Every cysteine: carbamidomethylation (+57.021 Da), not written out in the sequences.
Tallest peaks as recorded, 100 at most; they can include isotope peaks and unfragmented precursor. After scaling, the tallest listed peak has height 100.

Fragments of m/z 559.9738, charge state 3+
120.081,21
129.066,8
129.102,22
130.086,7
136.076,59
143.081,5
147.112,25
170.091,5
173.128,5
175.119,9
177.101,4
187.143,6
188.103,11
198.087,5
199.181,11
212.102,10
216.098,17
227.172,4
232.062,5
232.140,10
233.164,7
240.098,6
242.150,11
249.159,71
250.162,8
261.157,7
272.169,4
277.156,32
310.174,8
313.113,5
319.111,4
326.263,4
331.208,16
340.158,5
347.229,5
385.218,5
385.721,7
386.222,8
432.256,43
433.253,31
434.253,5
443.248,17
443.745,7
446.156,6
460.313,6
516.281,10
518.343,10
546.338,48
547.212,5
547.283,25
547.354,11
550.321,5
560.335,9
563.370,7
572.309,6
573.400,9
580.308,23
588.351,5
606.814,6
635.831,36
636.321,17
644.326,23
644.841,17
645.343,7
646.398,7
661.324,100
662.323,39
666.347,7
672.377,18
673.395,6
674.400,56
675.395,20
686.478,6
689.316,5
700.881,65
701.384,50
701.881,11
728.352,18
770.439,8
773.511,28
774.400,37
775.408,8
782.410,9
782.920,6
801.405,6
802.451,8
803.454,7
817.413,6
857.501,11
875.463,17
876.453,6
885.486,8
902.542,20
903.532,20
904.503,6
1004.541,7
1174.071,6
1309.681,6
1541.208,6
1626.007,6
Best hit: RLYLQQTLNDTVGR at M+1
Confidence: 0.90
Molecular formula: C72H121N23O23 | Calculated monoisotopic mass: 1675.9006 Da | Intensity explained: 37% | Bond coverage: 11 of 13 | Protein match: Hypoxia-inducible factor 1-alpha inhibitor (HIF1AN, Q9NWT6)
Peak identities:
| m/z | ion |
|---|---|
| 136.08 | imm Y |
| 175.12 | y1 |
| 232.14 | y2 |
| 331.21 | y3 |
| 432.26 | y4 |
| 433.25 | b3 |
| 434.25 | b3+i |
| 443.25 | b7-H2O^2 |
| 518.34 | a4 |
| 546.34 | b4 |
| 547.28 | y5 |
| 646.40 | a5 |
| 661.32 | y6 |
| 662.32 | y6+i |
| 674.40 | b5 |
| 774.40 | y7 |
| 775.41 | y7+i |
| 802.45 | b6 |
| 803.45 | b6+i |
| 875.46 | y8 |
| 885.49 | b7-H2O |

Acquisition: The sample was prepared from Homo sapiens. Dissociation method: HCD.